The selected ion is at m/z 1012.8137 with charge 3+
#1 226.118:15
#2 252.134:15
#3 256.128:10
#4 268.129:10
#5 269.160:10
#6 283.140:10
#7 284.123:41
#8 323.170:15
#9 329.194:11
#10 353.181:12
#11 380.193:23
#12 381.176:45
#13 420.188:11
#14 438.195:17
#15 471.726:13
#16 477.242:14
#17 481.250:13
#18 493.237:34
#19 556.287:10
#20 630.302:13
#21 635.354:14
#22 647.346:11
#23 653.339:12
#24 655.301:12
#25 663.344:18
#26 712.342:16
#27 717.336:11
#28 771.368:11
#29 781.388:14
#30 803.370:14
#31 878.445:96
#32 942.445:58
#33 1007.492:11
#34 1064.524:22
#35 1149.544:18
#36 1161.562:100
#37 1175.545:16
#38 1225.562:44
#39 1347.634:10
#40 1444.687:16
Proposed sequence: GLP[Oxidation]GPPGAPGPQGFQGPPGEPGEPGASGPM[Oxidation]GPR
How sure: 20%
Runners-up: GLP[Oxidation]GPPGAPGPQGFQGPPGEPGEPGASGP[Oxidation]MGPR (10%)
Localization is not certain.
Precursor neutral mass: 3035.419 Da
Fragment matches, assuming the first:
| m/z | ion |
|---|---|
| 329.194 | y3 |
| 630.302 | y6 |
| 717.336 | y7 |
| 942.445 | y10 |
| 471.726 | y10^2 |
| 1225.562 | y13 |
| 803.370 | y17^2 |
| 663.344 | b8 |
| 653.339 | y7-CH4SO |
| 878.445 | y10-CH4SO |
| 1007.492 | y11-CH4SO |
| 1161.562 | y13-CH4SO |
| 1347.634 | y15-CH4SO |
| 1444.687 | y16-CH4SO |
| 771.368 | y17-CH4SO^2 |
| 323.170 | b4-H2O |
| 635.354 | a8 |
| 226.118 | int(PGA) |
| 252.134 | int(GPP) |
| 268.129 | int(P[Oxidation]GP) |
| 283.140 | int(GPQ) |
| 284.123 | int(PGE) |
| 380.193 | int(PGPQ) |
| 381.176 | int(PPGE) |
| 438.195 | int(PGEPG) |
| 477.242 | int(PPGAPG) |
| 493.237 | int(P[Oxidation]GPPGA) |

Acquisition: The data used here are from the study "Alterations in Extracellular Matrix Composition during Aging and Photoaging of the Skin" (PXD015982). The sample comes from Homo sapiens. Protease: trypsin. The instrument in this experiment was LTQ Orbitrap Velos.